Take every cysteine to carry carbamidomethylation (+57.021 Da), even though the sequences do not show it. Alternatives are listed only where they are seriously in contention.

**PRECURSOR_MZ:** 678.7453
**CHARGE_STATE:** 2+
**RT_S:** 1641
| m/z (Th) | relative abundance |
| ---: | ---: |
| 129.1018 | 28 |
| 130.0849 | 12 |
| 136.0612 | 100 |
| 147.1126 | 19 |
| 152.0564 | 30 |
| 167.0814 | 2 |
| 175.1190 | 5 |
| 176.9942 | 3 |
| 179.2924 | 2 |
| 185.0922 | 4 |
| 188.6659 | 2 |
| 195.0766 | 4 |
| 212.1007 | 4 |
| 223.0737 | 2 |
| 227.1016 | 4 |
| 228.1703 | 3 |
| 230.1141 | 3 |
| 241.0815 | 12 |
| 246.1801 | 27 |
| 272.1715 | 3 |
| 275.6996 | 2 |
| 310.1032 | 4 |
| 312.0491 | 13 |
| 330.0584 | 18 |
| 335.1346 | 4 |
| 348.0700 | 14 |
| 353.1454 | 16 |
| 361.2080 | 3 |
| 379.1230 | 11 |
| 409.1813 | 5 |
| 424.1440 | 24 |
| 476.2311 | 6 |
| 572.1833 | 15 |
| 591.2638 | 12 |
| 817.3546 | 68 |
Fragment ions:
| m/z | ion |
|---|---|
| 147.11 | y1 +K |
| 246.18 | y2 +V |
| 361.21 | y3 +D |
| 476.23 | y4 +D |
| 591.26 | y5 +D |
| 817.35 | y7 +PE |
| 409.18 | y7^2+ |
| 129.10 | y1-H2O |
| 130.08 | y1-NH3 |
| 228.17 | y2-H2O |
| 241.08 | b2-NH3 |
| 230.11 | a2 |
| 572.18 | internal PEDDD |
Rank 1: QES[Phospho]DPEDDDVK, probability 99%
Modified residues: phosphorylation on S3
Formula: C50H78N13O29P
Calculated monoisotopic mass: 1355.4766 Da
Mass error: -0.4 ppm
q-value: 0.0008
Protein: Pinin (PNN, Q9H307)
Protein positions: 98-108
Species: Homo sapiens
Precursor neutral mass: 1355.476 Da
Stretches of unproven order: Q1-D4, P5-E6

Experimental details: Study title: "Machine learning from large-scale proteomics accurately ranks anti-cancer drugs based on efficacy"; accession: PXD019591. Sample organism: Homo sapiens. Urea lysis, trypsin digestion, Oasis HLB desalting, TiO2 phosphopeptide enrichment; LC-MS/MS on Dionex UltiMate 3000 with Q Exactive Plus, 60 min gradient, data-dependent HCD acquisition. Sample details: material: cancer cell line. Protease used: trypsin. Acquisition instrument: Q Exactive Plus.